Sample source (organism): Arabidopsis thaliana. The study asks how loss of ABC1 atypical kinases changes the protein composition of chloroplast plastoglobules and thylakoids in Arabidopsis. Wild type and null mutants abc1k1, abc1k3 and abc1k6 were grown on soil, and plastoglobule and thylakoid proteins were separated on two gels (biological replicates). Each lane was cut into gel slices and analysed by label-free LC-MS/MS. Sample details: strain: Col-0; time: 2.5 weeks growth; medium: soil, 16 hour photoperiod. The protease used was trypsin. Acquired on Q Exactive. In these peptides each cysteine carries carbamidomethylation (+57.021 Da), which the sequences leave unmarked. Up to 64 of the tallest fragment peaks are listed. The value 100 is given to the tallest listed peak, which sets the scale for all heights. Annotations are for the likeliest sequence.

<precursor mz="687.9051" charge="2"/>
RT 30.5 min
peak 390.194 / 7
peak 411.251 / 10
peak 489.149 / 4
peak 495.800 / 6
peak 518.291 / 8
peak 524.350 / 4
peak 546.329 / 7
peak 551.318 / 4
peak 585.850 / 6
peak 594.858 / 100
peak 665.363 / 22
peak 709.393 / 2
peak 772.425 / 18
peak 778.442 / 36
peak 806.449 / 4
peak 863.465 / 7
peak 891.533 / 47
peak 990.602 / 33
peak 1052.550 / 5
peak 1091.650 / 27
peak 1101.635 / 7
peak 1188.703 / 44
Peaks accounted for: 594.858 [y11++], 891.533 [y8], 1188.703 [y11], 778.442 [y7], 990.602 [y9], 1091.650 [y10], 665.363 [y6], 518.291 [y5], 546.329 [y10++], 585.850 [y11-H2O++], 495.800 [y9++], 524.350 [int(PTVII)]
Rank 1: SVPTVIIFKGGEK
Chance of being right: 99%
Modified residues: none
Molecular formula: C64H107N15O18
Share of listed intensity explained: 83%
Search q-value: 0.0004
Precursor neutral mass: 1373.796 Da
Order not shown by the fragments: S1-V2, K9-K13